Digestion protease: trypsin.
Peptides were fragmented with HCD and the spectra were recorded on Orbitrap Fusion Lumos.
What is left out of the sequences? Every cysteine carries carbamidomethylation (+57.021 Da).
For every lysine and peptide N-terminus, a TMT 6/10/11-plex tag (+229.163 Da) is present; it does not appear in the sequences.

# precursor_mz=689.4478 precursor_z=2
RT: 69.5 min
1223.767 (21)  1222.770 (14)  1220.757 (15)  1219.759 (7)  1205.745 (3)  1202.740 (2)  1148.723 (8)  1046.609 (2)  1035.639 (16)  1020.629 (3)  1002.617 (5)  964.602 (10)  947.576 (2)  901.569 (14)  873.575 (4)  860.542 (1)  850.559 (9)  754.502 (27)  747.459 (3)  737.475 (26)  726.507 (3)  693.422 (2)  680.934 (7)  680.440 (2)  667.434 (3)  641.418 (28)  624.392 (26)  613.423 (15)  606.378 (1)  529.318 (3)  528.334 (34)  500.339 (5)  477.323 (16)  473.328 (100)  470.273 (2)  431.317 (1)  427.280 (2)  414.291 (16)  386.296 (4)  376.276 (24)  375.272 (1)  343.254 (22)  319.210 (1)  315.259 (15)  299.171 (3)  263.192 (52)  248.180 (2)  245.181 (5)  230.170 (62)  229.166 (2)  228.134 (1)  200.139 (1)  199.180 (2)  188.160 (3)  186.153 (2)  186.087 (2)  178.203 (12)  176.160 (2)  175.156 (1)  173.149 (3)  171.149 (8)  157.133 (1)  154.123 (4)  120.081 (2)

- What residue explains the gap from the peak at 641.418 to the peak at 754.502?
  The gap comes to 113.084. The residue that fits is leucine or isoleucine (L/I), residue mass 113.084.

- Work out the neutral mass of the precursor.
  First m/z − 1.00728, then × 2: 1376.881 Da.

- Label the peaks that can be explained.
  y1 +K 376.276, y2 +T 477.323, y3 +F 624.392, y4 +L 737.475, y5 +I 850.559, y6 +N 964.602, y7 +A 1035.639, b1 +L 343.254, b2 +A 414.291, b3 +N 528.334, b4 +I 641.418, b5 +L 754.502, b6 +F 901.569, b7 +T 1002.617, y3-H2O 606.378, y6-NH3 947.576, a1 315.259, a2 386.296, a3 500.339, a4 613.423, a5 726.507, a6 873.575, precursor-H2O^2 680.440, precursor-NH3^2 680.934, int AN 186.087, int NI-CO 200.139, int NI 228.134, int ANI 299.171, F immonium 120.081, whole tag 230.170

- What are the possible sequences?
  LANILFTK (0.99)